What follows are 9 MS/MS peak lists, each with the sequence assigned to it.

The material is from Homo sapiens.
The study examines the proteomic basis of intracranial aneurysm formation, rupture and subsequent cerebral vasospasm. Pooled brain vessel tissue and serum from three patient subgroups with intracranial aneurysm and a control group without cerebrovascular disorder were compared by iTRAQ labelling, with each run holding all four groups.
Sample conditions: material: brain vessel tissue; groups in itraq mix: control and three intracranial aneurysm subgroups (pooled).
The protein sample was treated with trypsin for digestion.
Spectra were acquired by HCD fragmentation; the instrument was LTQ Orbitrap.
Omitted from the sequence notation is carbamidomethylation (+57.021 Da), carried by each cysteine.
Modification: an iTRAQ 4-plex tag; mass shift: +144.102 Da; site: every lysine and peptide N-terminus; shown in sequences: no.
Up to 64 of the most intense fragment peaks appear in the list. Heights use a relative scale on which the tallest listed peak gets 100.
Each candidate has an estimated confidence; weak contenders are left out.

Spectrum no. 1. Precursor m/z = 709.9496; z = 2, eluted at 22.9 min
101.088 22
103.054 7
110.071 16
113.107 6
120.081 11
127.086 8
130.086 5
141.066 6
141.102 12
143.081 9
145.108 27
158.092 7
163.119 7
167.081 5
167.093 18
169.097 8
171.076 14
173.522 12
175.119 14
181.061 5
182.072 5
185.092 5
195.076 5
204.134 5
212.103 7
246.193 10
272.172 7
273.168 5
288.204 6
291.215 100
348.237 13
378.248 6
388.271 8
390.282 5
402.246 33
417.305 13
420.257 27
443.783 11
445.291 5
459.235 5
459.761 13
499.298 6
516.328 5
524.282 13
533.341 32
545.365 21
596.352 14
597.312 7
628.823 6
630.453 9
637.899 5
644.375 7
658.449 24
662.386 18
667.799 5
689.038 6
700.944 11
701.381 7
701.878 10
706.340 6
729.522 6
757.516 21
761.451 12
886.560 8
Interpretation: KQLVEIEK
ID confidence: 99%
Precursor mass error: -1.6 ppm | Residues whose order the peaks leave open: none
Matched peaks:
101.088 22 ?
103.054 7 ?
110.071 16 ?
113.107 6 ?
120.081 11 ?
127.086 8 ?
130.086 5 ?
141.066 6 ?
141.102 12 ?
143.081 9 ?
145.108 27 whole tag
158.092 7 ?
163.119 7 ?
167.081 5 ?
167.093 18 ?
169.097 8 ?
171.076 14 ?
173.522 12 ?
175.119 14 ?
181.061 5 ?
182.072 5 ?
185.092 5 ?
195.076 5 ?
204.134 5 ?
212.103 7 ?
246.193 10 ?
272.172 7 ?
273.168 5 ?
288.204 6 ?
291.215 100 y1
348.237 13 ?
378.248 6 ?
388.271 8 ?
390.282 5 ?
402.246 33 y2-H2O
417.305 13 b1
420.257 27 y2
443.783 11 b5^2
445.291 5 ?
459.235 5 ?
459.761 13 ?
499.298 6 ?
516.328 5 ?
524.282 13 ?
533.341 32 y3
545.365 21 b2
596.352 14 ?
597.312 7 ?
628.823 6 ?
630.453 9 a3
637.899 5 ?
644.375 7 y4-H2O
658.449 24 b3
662.386 18 y4
667.799 5 ?
689.038 6 ?
700.944 11 prec-H2O^2
701.381 7 ?
701.878 10 ?
706.340 6 ?
729.522 6 a4
757.516 21 b4
761.451 12 y5
886.560 8 b5

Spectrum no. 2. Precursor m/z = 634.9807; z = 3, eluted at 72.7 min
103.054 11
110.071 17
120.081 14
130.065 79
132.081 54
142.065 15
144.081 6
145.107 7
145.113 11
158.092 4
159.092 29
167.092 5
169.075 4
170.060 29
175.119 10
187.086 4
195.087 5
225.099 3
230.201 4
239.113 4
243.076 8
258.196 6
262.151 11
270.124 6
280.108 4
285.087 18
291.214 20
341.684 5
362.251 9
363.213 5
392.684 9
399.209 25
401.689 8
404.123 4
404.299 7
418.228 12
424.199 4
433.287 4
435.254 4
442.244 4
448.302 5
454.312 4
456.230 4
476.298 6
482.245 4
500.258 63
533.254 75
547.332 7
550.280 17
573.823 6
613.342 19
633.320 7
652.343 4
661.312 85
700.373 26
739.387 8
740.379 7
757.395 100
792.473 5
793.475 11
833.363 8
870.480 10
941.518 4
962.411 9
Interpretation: ICDQWDALGSLTHSR
ID confidence: 99%
Precursor mass error: +1.4 ppm | Organism: Homo sapiens | Residues whose order the peaks leave open: W5-D6
Matched peaks:
103.054 11 ?
110.071 17 H immonium
120.081 14 ?
130.065 79 ?
132.081 54 ?
142.065 15 ?
144.081 6 ?
145.107 7 ?
145.113 11 ?
158.092 4 y1-NH3
159.092 29 W immonium
167.092 5 ?
169.075 4 ?
170.060 29 ?
175.119 10 y1
187.086 4 ?
195.087 5 ?
225.099 3 int. HS
230.201 4 a1
239.113 4 int. TH
243.076 8 ?
258.196 6 b1
262.151 11 y2
270.124 6 ?
280.108 4 ?
285.087 18 ?
291.214 20 ?
341.684 5 y6-H2O^2
362.251 9 ?
363.213 5 ?
392.684 9 ?
399.209 25 y3
401.689 8 ?
404.123 4 int. CDQ
404.299 7 ?
418.228 12 b2
424.199 4 ?
433.287 4 ?
435.254 4 ?
442.244 4 ?
448.302 5 ?
454.312 4 ?
456.230 4 ?
476.298 6 ?
482.245 4 y4-H2O
500.258 63 y4
533.254 75 b3
547.332 7 ?
550.280 17 ?
573.823 6 ?
613.342 19 y5
633.320 7 ?
652.343 4 ?
661.312 85 b4
700.373 26 y6
739.387 8 y7-H2O
740.379 7 ?
757.395 100 y7
792.473 5 ?
793.475 11 ?
833.363 8 ?
870.480 10 y8
941.518 4 y9
962.411 9 b6

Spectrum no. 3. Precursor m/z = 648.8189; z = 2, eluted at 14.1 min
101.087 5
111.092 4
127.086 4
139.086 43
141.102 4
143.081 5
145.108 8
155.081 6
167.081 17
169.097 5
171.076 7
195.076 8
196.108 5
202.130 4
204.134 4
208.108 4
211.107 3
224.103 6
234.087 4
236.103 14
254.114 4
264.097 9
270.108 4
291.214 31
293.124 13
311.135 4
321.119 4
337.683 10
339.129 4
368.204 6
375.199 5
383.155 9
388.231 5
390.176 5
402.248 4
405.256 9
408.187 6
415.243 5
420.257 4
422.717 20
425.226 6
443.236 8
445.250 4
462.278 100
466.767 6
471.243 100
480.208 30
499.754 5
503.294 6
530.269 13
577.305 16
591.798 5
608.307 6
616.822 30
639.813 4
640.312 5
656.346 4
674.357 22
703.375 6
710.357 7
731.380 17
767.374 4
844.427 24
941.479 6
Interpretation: QAADAEM[Oxidation]EK
ID confidence: 90%
Precursor mass error: -3.0 ppm | Organism: Homo sapiens | Residues whose order the peaks leave open: Q1-A3, A5-M7
Matched peaks:
101.087 5 ?
111.092 4 ?
127.086 4 ?
139.086 43 ?
141.102 4 ?
143.081 5 ?
145.108 8 whole tag
155.081 6 ?
167.081 17 ?
169.097 5 ?
171.076 7 ?
195.076 8 ?
196.108 5 ?
202.130 4 ?
204.134 4 ?
208.108 4 ?
211.107 3 ?
224.103 6 ?
234.087 4 ?
236.103 14 ?
254.114 4 ?
264.097 9 ?
270.108 4 ?
291.214 31 y1
293.124 13 ?
311.135 4 ?
321.119 4 ?
337.683 10 ?
339.129 4 ?
368.204 6 ?
375.199 5 ?
383.155 9 ?
388.231 5 ?
390.176 5 ?
402.248 4 y2-H2O
405.256 9 ?
408.187 6 ?
415.243 5 b3
420.257 4 y2
422.717 20 ?
425.226 6 ?
443.236 8 ?
445.250 4 ?
462.278 100 ?
466.767 6 ?
471.243 100 ?
480.208 30 ?
499.754 5 ?
503.294 6 y3-CH4SO
530.269 13 b4
577.305 16 ?
591.798 5 ?
608.307 6 ?
616.822 30 prec-CH4SO^2
639.813 4 prec-H2O^2
640.312 5 prec-NH3^2
656.346 4 ?
674.357 22 ?
703.375 6 y5-CH4SO
710.357 7 ?
731.380 17 ?
767.374 4 y5
844.427 24 ?
941.479 6 ?

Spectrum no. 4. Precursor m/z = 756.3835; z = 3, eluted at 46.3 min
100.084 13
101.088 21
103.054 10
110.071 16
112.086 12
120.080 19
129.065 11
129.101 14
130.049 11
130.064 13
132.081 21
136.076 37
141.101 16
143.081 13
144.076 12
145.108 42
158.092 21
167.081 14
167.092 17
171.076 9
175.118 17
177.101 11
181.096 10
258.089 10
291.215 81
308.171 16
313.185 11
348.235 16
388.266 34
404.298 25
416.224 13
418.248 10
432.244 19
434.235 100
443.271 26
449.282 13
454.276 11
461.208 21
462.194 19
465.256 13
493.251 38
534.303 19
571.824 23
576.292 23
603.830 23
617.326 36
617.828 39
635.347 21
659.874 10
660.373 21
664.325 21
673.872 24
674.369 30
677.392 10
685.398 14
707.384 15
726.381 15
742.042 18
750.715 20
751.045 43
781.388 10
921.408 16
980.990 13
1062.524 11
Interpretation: YGQTIRPICLPCTEGTTR
ID confidence: 99%
Precursor mass error: -1.5 ppm | Organism: Homo sapiens | Residues whose order the peaks leave open: G2-Q3, T4-I5, P7-C9, P11-C12, T13-E14, G15-T17
Matched peaks:
100.084 13 ?
101.088 21 ?
103.054 10 ?
110.071 16 ?
112.086 12 R-NH3 immonium
120.080 19 ?
129.065 11 ?
129.101 14 ?
130.049 11 ?
130.064 13 ?
132.081 21 ?
136.076 37 Y immonium
141.101 16 ?
143.081 13 ?
144.076 12 ?
145.108 42 whole tag
158.092 21 y1-NH3
167.081 14 ?
167.092 17 ?
171.076 9 ?
175.118 17 y1
177.101 11 ?
181.096 10 ?
258.089 10 ?
291.215 81 ?
308.171 16 b1
313.185 11 ?
348.235 16 ?
388.266 34 ?
404.298 25 ?
416.224 13 y4-H2O
418.248 10 ?
432.244 19 b6^2
434.235 100 y4
443.271 26 ?
449.282 13 ?
454.276 11 ?
461.208 21 y8^2
462.194 19 ?
465.256 13 a3
493.251 38 b3
534.303 19 ?
571.824 23 ?
576.292 23 b4-H2O
603.830 23 ?
617.326 36 b9^2
617.828 39 b9^2 iso1
635.347 21 ?
659.874 10 ?
660.373 21 ?
664.325 21 y6
673.872 24 b10^2
674.369 30 b10^2 iso1
677.392 10 ?
685.398 14 ?
707.384 15 b5
726.381 15 ?
742.042 18 ?
750.715 20 prec-NH3^3
751.045 43 prec-NH3^3 iso1
781.388 10 ?
921.408 16 y8
980.990 13 ?
1062.524 11 ?

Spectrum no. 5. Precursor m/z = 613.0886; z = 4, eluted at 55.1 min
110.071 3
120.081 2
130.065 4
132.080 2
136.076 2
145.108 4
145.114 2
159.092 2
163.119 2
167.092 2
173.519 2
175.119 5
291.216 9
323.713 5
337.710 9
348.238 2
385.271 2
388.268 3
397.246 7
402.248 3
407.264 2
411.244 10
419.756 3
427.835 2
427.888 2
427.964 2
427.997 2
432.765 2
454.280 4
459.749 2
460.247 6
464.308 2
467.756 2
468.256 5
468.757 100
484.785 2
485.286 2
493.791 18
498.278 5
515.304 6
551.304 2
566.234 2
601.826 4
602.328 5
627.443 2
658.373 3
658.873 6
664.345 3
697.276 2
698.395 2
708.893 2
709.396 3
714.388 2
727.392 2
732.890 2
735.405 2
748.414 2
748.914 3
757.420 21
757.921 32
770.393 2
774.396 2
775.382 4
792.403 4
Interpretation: QKEFDPTITDASLSLPSRR
ID confidence: 99%
Precursor mass error: +1.5 ppm | Organism: Homo sapiens | Residues whose order the peaks leave open: Q1-E3, A11-L15, P16-R18
Matched peaks:
110.071 3 ?
120.081 2 F immonium
130.065 4 ?
132.080 2 ?
136.076 2 ?
145.108 4 whole tag
145.114 2 ?
159.092 2 ?
163.119 2 ?
167.092 2 ?
173.519 2 ?
175.119 5 y1
291.216 9 ?
323.713 5 ?
337.710 9 b3^2
348.238 2 ?
385.271 2 ?
388.268 3 ?
397.246 7 ?
402.248 3 int. KE
407.264 2 ?
411.244 10 b4^2
419.756 3 ?
427.835 2 ?
427.888 2 ?
427.964 2 ?
427.997 2 ?
432.765 2 ?
454.280 4 int. LPSR
459.749 2 b5-H2O^2
460.247 6 b5-NH3^2
464.308 2 ?
467.756 2 ?
468.256 5 ?
468.757 100 b5^2
484.785 2 y9-H2O^2
485.286 2 ?
493.791 18 y9^2
498.278 5 y4-NH3
515.304 6 y4
551.304 2 y10^2
566.234 2 ?
601.826 4 y11^2
602.328 5 y11^2 iso1
627.443 2 ?
658.373 3 y12^2
658.873 6 ?
664.345 3 int. KEFD
697.276 2 ?
698.395 2 y6-NH3
708.893 2 y13^2
709.396 3 y13^2 iso1
714.388 2 ?
727.392 2 ?
732.890 2 ?
735.405 2 ?
748.414 2 y14-H2O^2
748.914 3 y14-NH3^2
757.420 21 y14^2
757.921 32 y14^2 iso1
770.393 2 ?
774.396 2 ?
775.382 4 ?
792.403 4 ?

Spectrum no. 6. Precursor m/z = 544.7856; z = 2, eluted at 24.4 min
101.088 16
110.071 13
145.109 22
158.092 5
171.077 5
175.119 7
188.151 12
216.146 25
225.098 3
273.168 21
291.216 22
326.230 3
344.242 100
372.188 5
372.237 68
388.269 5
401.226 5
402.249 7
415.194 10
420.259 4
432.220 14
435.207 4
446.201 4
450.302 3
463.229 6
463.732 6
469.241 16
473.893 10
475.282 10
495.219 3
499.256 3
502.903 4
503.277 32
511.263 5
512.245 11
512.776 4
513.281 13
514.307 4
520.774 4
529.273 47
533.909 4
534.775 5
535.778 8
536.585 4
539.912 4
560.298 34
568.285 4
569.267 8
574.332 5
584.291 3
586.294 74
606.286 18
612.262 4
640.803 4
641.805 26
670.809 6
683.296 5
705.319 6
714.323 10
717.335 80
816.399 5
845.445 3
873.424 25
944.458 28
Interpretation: AGVMGPP[Oxidation]GSR
ID confidence: 99%
Precursor mass error: +0.0 ppm | Organism: Homo sapiens | Residues whose order the peaks leave open: P7-S9
Matched peaks:
101.088 16 ?
110.071 13 ?
145.109 22 whole tag
158.092 5 y1-NH3
171.077 5 int. P[Oxidation]G
175.119 7 y1
188.151 12 a1
216.146 25 b1
225.098 3 ?
273.168 21 b2
291.216 22 ?
326.230 3 ?
344.242 100 a3
372.188 5 ?
372.237 68 b3
388.269 5 ?
401.226 5 ?
402.249 7 ?
415.194 10 y4-NH3
420.259 4 ?
432.220 14 y4
435.207 4 ?
446.201 4 ?
450.302 3 ?
463.229 6 ?
463.732 6 ?
469.241 16 ?
473.893 10 ?
475.282 10 a4
495.219 3 ?
499.256 3 ?
502.903 4 ?
503.277 32 b4
511.263 5 y5-H2O
512.245 11 y5-NH3
512.776 4 ?
513.281 13 ?
514.307 4 ?
520.774 4 ?
529.273 47 y5
533.909 4 ?
534.775 5 ?
535.778 8 prec-H2O^2
536.585 4 ?
539.912 4 ?
560.298 34 b5
568.285 4 y6-H2O
569.267 8 y6-NH3
574.332 5 ?
584.291 3 ?
586.294 74 y6
606.286 18 ?
612.262 4 ?
640.803 4 ?
641.805 26 ?
670.809 6 ?
683.296 5 ?
705.319 6 ?
714.323 10 ?
717.335 80 y7
816.399 5 y8
845.445 3 ?
873.424 25 y9
944.458 28 ?

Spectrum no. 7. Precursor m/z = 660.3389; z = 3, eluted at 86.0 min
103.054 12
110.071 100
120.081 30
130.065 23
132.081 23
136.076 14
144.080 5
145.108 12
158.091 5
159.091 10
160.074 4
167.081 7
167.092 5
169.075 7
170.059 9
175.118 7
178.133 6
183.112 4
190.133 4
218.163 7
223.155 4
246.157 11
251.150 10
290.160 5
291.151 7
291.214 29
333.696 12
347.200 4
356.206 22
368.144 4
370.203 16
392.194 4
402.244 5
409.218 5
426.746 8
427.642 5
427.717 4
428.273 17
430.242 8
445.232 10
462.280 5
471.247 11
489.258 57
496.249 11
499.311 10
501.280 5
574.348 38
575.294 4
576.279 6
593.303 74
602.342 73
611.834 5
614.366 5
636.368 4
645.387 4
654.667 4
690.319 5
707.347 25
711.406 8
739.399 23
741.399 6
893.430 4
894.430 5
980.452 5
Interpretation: TWGLHLFSWNPSYAR
ID confidence: 99%
Precursor mass error: -1.2 ppm | Organism: Homo sapiens | Residues whose order the peaks leave open: W2-G3, Y13-A14
Matched peaks:
103.054 12 ?
110.071 100 H immonium
120.081 30 F immonium
130.065 23 ?
132.081 23 ?
136.076 14 Y immonium
144.080 5 ?
145.108 12 whole tag
158.091 5 y1-NH3
159.091 10 W immonium
160.074 4 ?
167.081 7 ?
167.092 5 ?
169.075 7 ?
170.059 9 ?
175.118 7 y1
178.133 6 ?
183.112 4 ?
190.133 4 ?
218.163 7 a1
223.155 4 int. LH-CO
246.157 11 b1
251.150 10 int. LH
290.160 5 ?
291.151 7 ?
291.214 29 ?
333.696 12 ?
347.200 4 ?
356.206 22 ?
368.144 4 ?
370.203 16 b5^2
392.194 4 y3-NH3
402.244 5 ?
409.218 5 y3
426.746 8 b6^2
427.642 5 ?
427.717 4 ?
428.273 17 ?
430.242 8 ?
445.232 10 ?
462.280 5 ?
471.247 11 b3-H2O
489.258 57 b3
496.249 11 y4
499.311 10 ?
501.280 5 ?
574.348 38 a4
575.294 4 y5-H2O
576.279 6 y5-NH3
593.303 74 y5
602.342 73 b4
611.834 5 ?
614.366 5 ?
636.368 4 ?
645.387 4 ?
654.667 4 prec-NH3^3
690.319 5 y6-NH3
707.347 25 y6
711.406 8 a5
739.399 23 b5
741.399 6 ?
893.430 4 y7
894.430 5 b14-NH3^2
980.452 5 y8

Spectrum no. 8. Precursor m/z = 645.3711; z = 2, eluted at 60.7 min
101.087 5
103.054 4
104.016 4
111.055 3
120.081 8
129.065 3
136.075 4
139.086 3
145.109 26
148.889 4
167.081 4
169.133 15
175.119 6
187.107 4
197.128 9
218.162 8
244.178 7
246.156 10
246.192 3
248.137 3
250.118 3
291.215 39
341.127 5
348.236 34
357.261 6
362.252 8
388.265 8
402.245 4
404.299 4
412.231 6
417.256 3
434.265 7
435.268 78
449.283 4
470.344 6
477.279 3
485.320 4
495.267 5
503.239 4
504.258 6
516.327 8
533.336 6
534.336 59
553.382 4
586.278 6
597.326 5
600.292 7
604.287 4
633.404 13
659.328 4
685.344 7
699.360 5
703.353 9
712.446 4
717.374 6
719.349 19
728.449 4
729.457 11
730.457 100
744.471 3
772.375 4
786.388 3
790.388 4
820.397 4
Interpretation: VILTPMTAGSR
ID confidence: 90%
Precursor mass error: -1.4 ppm | Organism: Homo sapiens | Residues whose order the peaks leave open: P5-S10
Matched peaks:
101.087 5 ?
103.054 4 ?
104.016 4 ?
111.055 3 ?
120.081 8 ?
129.065 3 ?
136.075 4 ?
139.086 3 ?
145.109 26 whole tag
148.889 4 ?
167.081 4 ?
169.133 15 ?
175.119 6 y1
187.107 4 ?
197.128 9 ?
218.162 8 ?
244.178 7 b1
246.156 10 ?
246.192 3 ?
248.137 3 ?
250.118 3 ?
291.215 39 ?
341.127 5 ?
348.236 34 ?
357.261 6 b2
362.252 8 ?
388.265 8 ?
402.245 4 ?
404.299 4 ?
412.231 6 ?
417.256 3 ?
434.265 7 ?
435.268 78 ?
449.283 4 ?
470.344 6 b3
477.279 3 ?
485.320 4 ?
495.267 5 ?
503.239 4 ?
504.258 6 ?
516.327 8 ?
533.336 6 ?
534.336 59 ?
553.382 4 b4-H2O
586.278 6 ?
597.326 5 ?
600.292 7 ?
604.287 4 y6-H2O
633.404 13 ?
659.328 4 ?
685.344 7 ?
699.360 5 ?
703.353 9 ?
712.446 4 ?
717.374 6 ?
719.349 19 y7
728.449 4 ?
729.457 11 ?
730.457 100 ?
744.471 3 ?
772.375 4 ?
786.388 3 ?
790.388 4 ?
820.397 4 y8

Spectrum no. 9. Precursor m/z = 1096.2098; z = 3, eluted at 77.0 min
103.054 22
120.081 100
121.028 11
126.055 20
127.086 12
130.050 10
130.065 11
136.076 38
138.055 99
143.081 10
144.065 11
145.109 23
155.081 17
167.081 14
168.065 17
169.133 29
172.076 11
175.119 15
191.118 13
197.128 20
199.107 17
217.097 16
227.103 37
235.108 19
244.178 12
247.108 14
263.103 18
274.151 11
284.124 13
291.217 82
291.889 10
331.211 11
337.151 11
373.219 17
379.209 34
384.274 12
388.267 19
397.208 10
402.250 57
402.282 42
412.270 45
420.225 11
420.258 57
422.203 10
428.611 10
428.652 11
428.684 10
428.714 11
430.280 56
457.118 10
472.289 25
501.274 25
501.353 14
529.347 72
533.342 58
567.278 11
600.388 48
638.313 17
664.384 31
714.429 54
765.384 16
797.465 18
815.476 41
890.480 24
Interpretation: VSVVANTPSGPVEAFDFDEYQPEMLEK
ID confidence: 99%
Precursor mass error: +2.5 ppm | Organism: Homo sapiens | Residues whose order the peaks leave open: P8-Q21, P22-E23
Matched peaks:
103.054 22 ?
120.081 100 F immonium
121.028 11 ?
126.055 20 ?
127.086 12 int. GP-CO
130.050 10 ?
130.065 11 ?
136.076 38 Y immonium
138.055 99 ?
143.081 10 ?
144.065 11 ?
145.109 23 whole tag
155.081 17 int. GP
167.081 14 ?
168.065 17 ?
169.133 29 int. PV-CO
172.076 11 ?
175.119 15 ?
191.118 13 ?
197.128 20 int. PV
199.107 17 int. TP
217.097 16 ?
227.103 37 int. PE
235.108 19 int. FD-CO
244.178 12 b1
247.108 14 ?
263.103 18 int. FD
274.151 11 ?
284.124 13 ?
291.217 82 y1
291.889 10 ?
331.211 11 b2
337.151 11 ?
373.219 17 ?
379.209 34 ?
384.274 12 ?
388.267 19 ?
397.208 10 int. PVEA
402.250 57 y2-H2O
402.282 42 a3
412.270 45 b3-H2O
420.225 11 ?
420.258 57 y2
422.203 10 ?
428.611 10 ?
428.652 11 ?
428.684 10 ?
428.714 11 ?
430.280 56 b3
457.118 10 ?
472.289 25 ?
501.274 25 ?
501.353 14 a4
529.347 72 b4
533.342 58 y3
567.278 11 int. PSGPVE
600.388 48 b5
638.313 17 ?
664.384 31 y4
714.429 54 b6
765.384 16 ?
797.465 18 b7-H2O
815.476 41 b7
890.480 24 y6